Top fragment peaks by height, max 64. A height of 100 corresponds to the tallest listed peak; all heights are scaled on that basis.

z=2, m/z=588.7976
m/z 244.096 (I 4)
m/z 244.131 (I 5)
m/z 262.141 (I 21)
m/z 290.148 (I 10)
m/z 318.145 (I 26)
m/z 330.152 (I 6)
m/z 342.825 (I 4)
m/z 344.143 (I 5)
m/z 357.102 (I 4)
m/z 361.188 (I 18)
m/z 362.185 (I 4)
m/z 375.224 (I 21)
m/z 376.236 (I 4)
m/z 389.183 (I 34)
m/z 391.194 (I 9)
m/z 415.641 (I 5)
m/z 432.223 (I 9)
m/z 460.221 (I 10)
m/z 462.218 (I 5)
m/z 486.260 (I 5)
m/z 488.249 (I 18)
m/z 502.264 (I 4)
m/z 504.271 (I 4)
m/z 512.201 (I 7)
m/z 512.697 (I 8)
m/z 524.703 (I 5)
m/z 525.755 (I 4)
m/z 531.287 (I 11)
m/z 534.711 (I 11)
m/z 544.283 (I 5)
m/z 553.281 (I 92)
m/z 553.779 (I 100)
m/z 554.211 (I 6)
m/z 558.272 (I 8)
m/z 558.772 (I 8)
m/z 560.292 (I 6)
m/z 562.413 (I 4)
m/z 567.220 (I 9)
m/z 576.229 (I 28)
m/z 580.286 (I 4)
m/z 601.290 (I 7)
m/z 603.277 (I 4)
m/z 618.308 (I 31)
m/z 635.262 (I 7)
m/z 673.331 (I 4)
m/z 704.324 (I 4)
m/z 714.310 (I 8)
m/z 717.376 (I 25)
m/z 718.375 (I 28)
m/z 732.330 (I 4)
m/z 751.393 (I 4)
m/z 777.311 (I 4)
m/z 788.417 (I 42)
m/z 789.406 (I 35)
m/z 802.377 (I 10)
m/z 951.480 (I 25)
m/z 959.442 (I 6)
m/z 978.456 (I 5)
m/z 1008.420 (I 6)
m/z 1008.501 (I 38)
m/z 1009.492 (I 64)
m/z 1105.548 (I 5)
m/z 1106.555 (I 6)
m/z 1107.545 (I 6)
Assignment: APGYAVNEIDK [confident, 99%]
Mods: none | Calculated monoisotopic mass: 1175.5823 Da | Mass error: -1.4 ppm | Explained intensity: 61% | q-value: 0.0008 | Protein: Carbohydrate binding family 6 (Cthe_2193, A3DHG6) | Residues: 107-117 | Species: Acetivibrio thermocellus
Matched peaks: 244.131 is y2-H2O, 262.141 is y2, 318.145 is PGY internal, 361.188 is a4, 375.224 is y3, 389.183 is b4, 432.223 is a5, 460.221 is b5, 486.260 is y4-H2O, 488.249 is PGYAV internal, 504.271 is y4, 544.283 is y10-H2O++, 553.281 is y10++, 553.779 is y10++ M+1, 580.286 is precursor-NH3++, 601.290 is y5-NH3, 618.308 is y5, 673.331 is b7, 717.376 is y6, 788.417 is y7, 802.377 is b8, 951.480 is y8, 1008.501 is y9, 1105.548 is y10, 1106.555 is y10 M+1

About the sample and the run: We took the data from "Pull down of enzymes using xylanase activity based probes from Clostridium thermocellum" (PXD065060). Organism: Acetivibrio thermocellus DSM 2360. Sample conditions: strain: DSM 2360; material: secretome; medium: MTC medium with cellobiose. Protease used: trypsin. Analysis was carried out on timsTOF HT.